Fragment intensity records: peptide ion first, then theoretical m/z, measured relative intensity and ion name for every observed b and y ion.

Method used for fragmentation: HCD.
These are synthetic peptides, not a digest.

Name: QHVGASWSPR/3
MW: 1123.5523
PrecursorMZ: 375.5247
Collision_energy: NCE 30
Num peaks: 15
136.589 50 y2 2+
175.119 440 y1
180.106 40 y3 2+
266.125 120 b2
272.172 470 y2
273.145 20 y4 2+
352.180 10 y6 2+
359.204 999 y3
365.193 140 b3
422.215 50 b4
493.252 100 b5
545.283 390 y4
580.284 90 b6
632.315 90 y5
760.374 20 y7

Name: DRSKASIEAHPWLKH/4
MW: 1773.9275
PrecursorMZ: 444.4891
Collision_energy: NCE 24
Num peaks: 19
156.077 200 y1
279.653 30 b5 2+
340.698 260 y5 2+
365.856 30 b10 3+
430.231 20 y11 3+
444.746 999 y7 2+
460.234 20 b12 3+
479.751 20 b9 2+
487.262 20 b4
497.928 20 b13 3+
509.267 30 y8 2+
540.627 60 b14 3+
548.281 200 b10 2+
565.809 20 y9 2+
583.335 10 y4
609.325 30 y10 2+
680.388 20 y5
689.847 20 b12 2+
746.389 70 b13 2+

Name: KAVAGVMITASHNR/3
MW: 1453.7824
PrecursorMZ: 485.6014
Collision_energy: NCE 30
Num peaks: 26
175.119 287 y1
200.139 76 b2
213.614 76 y3 2+
257.130 91 y4 2+
289.162 91 y2
292.649 91 y5 2+
299.208 91 b3
343.172 242 y6 2+
370.245 76 b4
399.714 106 y7 2+
426.221 182 y3
436.257 61 b9 2+
465.235 121 y8 2+
513.253 515 y4
526.335 439 b6
543.280 121 y10 2+
578.798 182 y11 2+
584.290 530 y5
628.332 242 y12 2+
657.375 545 b7
663.851 227 y13 2+
685.338 999 y6
770.459 151 b8
798.422 303 y7
871.507 45 b9
929.462 227 y8

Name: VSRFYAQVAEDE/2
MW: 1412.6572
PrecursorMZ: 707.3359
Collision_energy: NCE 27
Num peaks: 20
148.060 330 y1
263.087 979 y2
343.209 50 b3
392.130 140 y3
426.722 270 b7 2+
463.167 270 y4
476.256 420 b8 2+
490.277 50 b4
511.775 180 b9 2+
562.235 90 y5
576.296 60 b10 2+
633.809 50 b11 2+
653.341 210 b5
690.294 60 y6
724.378 250 b6
852.436 789 b7
951.505 999 b8
1022.542 699 b9
1151.584 639 b10
1266.611 140 b11

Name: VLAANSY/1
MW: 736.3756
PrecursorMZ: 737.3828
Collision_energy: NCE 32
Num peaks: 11
182.081 60 y1
213.160 789 b2
269.113 340 y2
284.197 999 b3
355.234 190 b4
383.156 140 y3
454.193 50 y4
469.277 80 b5
525.230 70 y5
556.309 70 b6
638.314 20 y6